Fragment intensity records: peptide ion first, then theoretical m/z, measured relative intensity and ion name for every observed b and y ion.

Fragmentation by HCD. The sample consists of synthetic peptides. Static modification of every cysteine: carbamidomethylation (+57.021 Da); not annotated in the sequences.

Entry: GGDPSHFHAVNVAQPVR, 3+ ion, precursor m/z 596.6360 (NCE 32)
    <p m="115.050" h="12"/> <b2>
    <p m="175.119" h="17"/> <y1>
    <p m="186.124" h="9"/> <y3++>
    <p m="230.077" h="13"/> <b3>
    <p m="327.130" h="3"/> <b4>
    <p m="371.240" h="35"/> <y3>
    <p m="418.178" h="31"/> <b8++>
    <p m="453.696" h="42"/> <b9++>
    <p m="499.299" h="26"/> <y4>
    <p m="503.230" h="16"/> <b10++>
    <p m="545.809" h="3"/> <y10++>
    <p m="560.252" h="30"/> <b11++>
    <p m="570.336" h="74"/> <y5>
    <p m="609.786" h="8"/> <b12++>
    <p m="645.305" h="5"/> <b13++>
    <p m="669.404" h="24"/> <y6>
    <p m="687.873" h="3"/> <y12++>
    <p m="698.289" h="5"/> <b7>
    <p m="731.389" h="4"/> <y13++>
    <p m="779.916" h="9"/> <y14++>
    <p m="783.447" h="59"/> <y7>
    <p m="807.395" h="100"/> <b16++>
    <p m="835.348" h="9"/> <b8>
    <p m="882.516" h="12"/> <y8>
    <p m="906.385" h="11"/> <b9>
    <p m="953.553" h="11"/> <y9>
    <p m="1005.454" h="5"/> <b10>
    <p m="1090.612" h="7"/> <y10>
    <p m="1119.497" h="3"/> <b11>

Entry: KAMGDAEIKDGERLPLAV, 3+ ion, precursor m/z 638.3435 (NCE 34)
    <p m="118.086" h="91"/> <y1>
    <p m="189.123" h="69"/> <y2>
    <p m="200.139" h="33"/> <b2>
    <p m="331.180" h="13"/> <b3>
    <p m="399.260" h="22"/> <y4>
    <p m="503.228" h="29"/> <b5>
    <p m="530.261" h="10"/> <b10++>
    <p m="549.319" h="28"/> <y10++>
    <p m="574.265" h="21"/> <b6>
    <p m="605.861" h="19"/> <y11++>
    <p m="668.445" h="16"/> <y6>
    <p m="701.343" h="17"/> <b13++>
    <p m="703.308" h="69"/> <b7>
    <p m="705.901" h="15"/> <y13++>
    <p m="757.885" h="13"/> <b14++>
    <p m="791.925" h="20"/> <y15++>
    <p m="806.412" h="16"/> <b15++>
    <p m="816.392" h="29"/> <b8>
    <p m="854.509" h="70"/> <y8>
    <p m="857.446" h="46"/> <y16++>
    <p m="862.954" h="35"/> <b16++>
    <p m="892.964" h="42"/> <y17++>
    <p m="898.472" h="32"/> <b17++>
    <p m="969.536" h="100"/> <y9>
    <p m="1097.631" h="51"/> <y10>
    <p m="1210.715" h="15"/> <y11>

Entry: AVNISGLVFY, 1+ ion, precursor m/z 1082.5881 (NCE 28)
    <p m="171.113" h="3"/> <b2>
    <p m="285.156" h="37"/> <b3>
    <p m="329.150" h="13"/> <y2>
    <p m="398.240" h="21"/> <b4>
    <p m="485.272" h="25"/> <b5>
    <p m="542.293" h="35"/> <b6>
    <p m="598.324" h="1"/> <y5>
    <p m="655.377" h="100"/> <b7>
    <p m="685.356" h="3"/> <y6>
    <p m="754.446" h="60"/> <b8>
    <p m="798.440" h="2"/> <y7>
    <p m="901.514" h="12"/> <b9>
    <p m="912.483" h="1"/> <y8>

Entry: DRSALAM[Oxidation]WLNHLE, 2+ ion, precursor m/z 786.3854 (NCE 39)
    <p m="148.060" h="38"/> <y1>
    <p m="261.145" h="38"/> <y2>
    <p m="272.135" h="24"/> <b2>
    <p m="307.666" h="6"/> <b6++>
    <p m="359.167" h="11"/> <b3>
    <p m="381.184" h="25"/> <b7++>
    <p m="398.203" h="91"/> <y3>
    <p m="430.204" h="19"/> <b4>
    <p m="474.224" h="13"/> <b8++>
    <p m="512.246" h="27"/> <y4>
    <p m="530.766" h="6"/> <b9++>
    <p m="543.289" h="38"/> <b5>
    <p m="607.305" h="4"/> <y10++>
    <p m="614.326" h="78"/> <b6>
    <p m="625.330" h="10"/> <y5>
    <p m="656.317" h="21"/> <b11++>
    <p m="761.361" h="100"/> <b7>
    <p m="811.410" h="6"/> <y6>
    <p m="947.440" h="46"/> <b8>
    <p m="1060.524" h="31"/> <b9>
    <p m="1174.567" h="56"/> <b10>

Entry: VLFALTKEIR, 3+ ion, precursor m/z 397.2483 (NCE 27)
    <p m="175.119" h="13"/> <y1>
    <p m="213.160" h="8"/> <b2>
    <p m="273.174" h="3"/> <y4++>
    <p m="288.203" h="6"/> <y2>
    <p m="323.698" h="5"/> <y5++>
    <p m="380.240" h="20"/> <y6++>
    <p m="415.758" h="25"/> <y7++>
    <p m="417.246" h="7"/> <y3>
    <p m="489.293" h="100"/> <y8++>
    <p m="545.341" h="16"/> <y4>
    <p m="545.835" h="33"/> <y9++>
    <p m="646.388" h="36"/> <y5>
    <p m="759.472" h="22"/> <y6>
    <p m="830.509" h="17"/> <y7>
    <p m="977.578" h="13"/> <y8>

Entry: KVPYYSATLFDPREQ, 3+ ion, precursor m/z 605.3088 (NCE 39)
    <p m="147.076" h="1"/> <y1>
    <p m="228.171" h="2"/> <b2>
    <p m="265.140" h="2"/> <y4++>
    <p m="276.119" h="1"/> <y2>
    <p m="322.654" h="1"/> <y5++>
    <p m="325.223" h="1"/> <b3>
    <p m="369.695" h="1"/> <b6++>
    <p m="432.220" h="1"/> <y3>
    <p m="455.737" h="1"/> <b8++>
    <p m="488.287" h="2"/> <b4>
    <p m="529.273" h="100"/> <y4>
    <p m="644.300" h="2"/> <y5>
    <p m="651.350" h="1"/> <b5>
    <p m="738.382" h="1"/> <b6>
    <p m="791.368" h="3"/> <y6>
    <p m="809.419" h="1"/> <b7>
    <p m="904.452" h="1"/> <y7>
    <p m="910.467" h="1"/> <b8>
    <p m="1005.500" h="1"/> <y8>
    <p m="1023.551" h="1"/> <b9>
    <p m="1076.537" h="1"/> <y9>
    <p m="1163.569" h="1"/> <y10>

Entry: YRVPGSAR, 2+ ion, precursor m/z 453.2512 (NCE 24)
    <p m="175.119" h="57"/> <y1>
    <p m="244.135" h="3"/> <y5++>
    <p m="246.156" h="3"/> <y2>
    <p m="293.669" h="3"/> <y6++>
    <p m="320.172" h="36"/> <b2>
    <p m="330.677" h="3"/> <b6++>
    <p m="366.195" h="4"/> <b7++>
    <p m="371.720" h="8"/> <y7++>
    <p m="390.210" h="4"/> <y4>
    <p m="419.240" h="27"/> <b3>
    <p m="487.262" h="100"/> <y5>
    <p m="573.314" h="6"/> <b5>
    <p m="586.331" h="84"/> <y6>
    <p m="660.346" h="15"/> <b6>
    <p m="731.383" h="54"/> <b7>

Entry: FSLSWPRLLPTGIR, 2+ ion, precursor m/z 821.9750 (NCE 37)
    <p m="175.119" h="100"/> <y1>
    <p m="235.108" h="41"/> <b2>
    <p m="345.224" h="15"/> <y3>
    <p m="435.224" h="17"/> <b4>
    <p m="511.827" h="27"/> <y9++>
    <p m="543.325" h="47"/> <y5>
    <p m="656.409" h="17"/> <y6>
    <p m="769.493" h="27"/> <y7>
    <p m="1100.625" h="19"/> <b9>
    <p m="1355.747" h="12"/> <b12>

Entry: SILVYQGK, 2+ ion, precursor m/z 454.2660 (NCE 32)
    <p m="147.113" h="24"/> <y1>
    <p m="201.123" h="59"/> <b2>
    <p m="204.134" h="16"/> <y2>
    <p m="314.207" h="12"/> <b3>
    <p m="332.193" h="17"/> <y3>
    <p m="354.208" h="3"/> <y6++>
    <p m="495.256" h="65"/> <y4>
    <p m="594.325" h="42"/> <y5>
    <p m="707.409" h="100"/> <y6>

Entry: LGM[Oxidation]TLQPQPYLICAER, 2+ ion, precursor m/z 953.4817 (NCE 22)
    <p m="175.119" h="2"/> <y1>
    <p m="304.162" h="1"/> <y2>
    <p m="318.148" h="2"/> <b3>
    <p m="375.199" h="1"/> <y3>
    <p m="419.196" h="5"/> <b4>
    <p m="532.280" h="12"/> <b5>
    <p m="535.229" h="8"/> <y4>
    <p m="623.816" h="1"/> <y10++>
    <p m="648.313" h="5"/> <y5>
    <p m="660.339" h="36"/> <b6>
    <p m="687.845" h="3"/> <y11++>
    <p m="757.391" h="1"/> <b7>
    <p m="761.397" h="2"/> <y6>
    <p m="868.429" h="2"/> <y14++>
    <p m="885.450" h="8"/> <b8>
    <p m="896.940" h="1"/> <y15++>
    <p m="1021.514" h="15"/> <y8>
    <p m="1145.566" h="2"/> <b10>
    <p m="1149.572" h="2"/> <y9>
    <p m="1246.625" h="100"/> <y10>
    <p m="1258.650" h="2"/> <b11>
    <p m="1371.734" h="4"/> <b12>
    <p m="1374.683" h="25"/> <y11>
    <p m="1487.767" h="3"/> <y12>
    <p m="1588.815" h="2"/> <y13>
    <p m="1731.844" h="1"/> <b15>

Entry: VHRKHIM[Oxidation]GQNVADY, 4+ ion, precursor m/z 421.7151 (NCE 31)
    <p m="182.081" h="45"/> <y1>
    <p m="237.135" h="4"/> <b2>
    <p m="261.169" h="1"/> <b4++>
    <p m="297.108" h="20"/> <y2>
    <p m="325.848" h="1"/> <b8+++>
    <p m="329.698" h="1"/> <b5++>
    <p m="368.145" h="1"/> <y3>
    <p m="368.535" h="6"/> <b9+++>
    <p m="393.236" h="2"/> <b3>
    <p m="406.549" h="7"/> <b10+++>
    <p m="439.572" h="1"/> <b11+++>
    <p m="459.758" h="5"/> <b7++>
    <p m="488.269" h="3"/> <b8++>
    <p m="521.331" h="4"/> <b4>
    <p m="552.298" h="27"/> <b9++>
    <p m="609.320" h="100"/> <b10++>
    <p m="658.390" h="3"/> <b5>
    <p m="658.854" h="12"/> <b11++>
    <p m="694.372" h="1"/> <b12++>
    <p m="771.474" h="3"/> <b6>
    <p m="918.509" h="1"/> <b7>